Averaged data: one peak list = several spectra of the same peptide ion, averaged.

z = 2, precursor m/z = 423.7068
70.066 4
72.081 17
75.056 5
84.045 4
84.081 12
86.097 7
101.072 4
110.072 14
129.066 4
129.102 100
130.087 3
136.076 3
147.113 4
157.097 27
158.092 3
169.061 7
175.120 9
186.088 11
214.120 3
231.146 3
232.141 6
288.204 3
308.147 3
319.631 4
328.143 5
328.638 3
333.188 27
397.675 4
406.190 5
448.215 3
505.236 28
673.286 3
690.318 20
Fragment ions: 175.120 [y1 +R]; 232.141 [y2 +G]; 333.188 [y3 +T]; 448.215 [y4 +D]; 505.236 [y5 +G]; 690.318 [y7 +GQ]; 157.097 [b2 +GV]; 214.120 [b3 +G]; 158.092 [y1-17]; 308.147 [y6-18(2+)]; 673.286 [y7-17]; 129.102 [a2]; 186.088 [int. GQ]; 72.081 [imm. V]; 84.045 [imm. Q-17]; 101.072 [imm. Q]
Sequence: GVGQGDTGR [0.99]
Modified residues: none
Calculated monoisotopic mass: 845.3991 Da
Share of listed intensity explained: 75%
Backbone bonds with an ion: 7 of 8
Order not shown by the fragments: G1-V2

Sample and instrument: The analysed material came from Homo sapiens. Dissociation method: HCD.